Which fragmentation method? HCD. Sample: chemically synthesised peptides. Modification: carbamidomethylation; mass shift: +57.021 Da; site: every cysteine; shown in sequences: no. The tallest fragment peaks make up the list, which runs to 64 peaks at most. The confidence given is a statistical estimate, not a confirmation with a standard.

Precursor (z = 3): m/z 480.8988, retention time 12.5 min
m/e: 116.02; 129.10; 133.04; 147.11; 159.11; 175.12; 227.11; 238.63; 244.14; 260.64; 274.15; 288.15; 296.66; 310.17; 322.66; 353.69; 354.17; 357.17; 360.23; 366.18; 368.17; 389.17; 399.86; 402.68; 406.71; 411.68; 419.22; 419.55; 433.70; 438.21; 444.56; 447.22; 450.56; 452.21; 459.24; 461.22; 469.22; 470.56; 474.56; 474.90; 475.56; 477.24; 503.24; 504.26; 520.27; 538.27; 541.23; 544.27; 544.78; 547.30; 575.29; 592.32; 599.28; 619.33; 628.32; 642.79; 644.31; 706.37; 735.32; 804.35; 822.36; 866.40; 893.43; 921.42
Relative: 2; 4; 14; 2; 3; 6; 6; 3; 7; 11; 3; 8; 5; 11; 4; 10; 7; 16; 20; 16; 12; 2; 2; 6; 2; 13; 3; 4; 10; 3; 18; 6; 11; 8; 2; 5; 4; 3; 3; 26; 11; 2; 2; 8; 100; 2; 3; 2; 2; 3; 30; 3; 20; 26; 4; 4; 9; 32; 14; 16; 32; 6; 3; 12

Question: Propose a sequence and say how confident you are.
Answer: SRPYACSVCGKR
Assignment confidence: high

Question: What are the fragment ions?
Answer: 520.27 = y4 | 706.37 = y6 | 822.36 = b7 | 575.29 = b5 | 619.33 = y5 | 474.90 = prec-H2O+++ | 599.28 = y10++ | 360.23 = y3 | 804.35 = b7-H2O | 133.04 = imm(C(cam)) | 735.32 = b6 | 411.68 = b7++ | 921.42 = b8 | 368.17 = b6++ | 260.64 = y4++ | 310.17 = y5++ | 433.70 = y7++ | 353.69 = y6++ | 452.21 = b8-H2O++ | 504.26 = b4 | 288.15 = b5++ | 244.14 = b2 | 175.12 = y1 | 227.11 = b2-NH3 | 402.68 = b7-H2O++ | 866.40 = y7 | 461.22 = b8++ | 469.22 = y8++ | 893.43 = a8 | 541.23 = b9++ | 547.30 = a5 | 503.24 = y4-NH3 | 399.86 = y10+++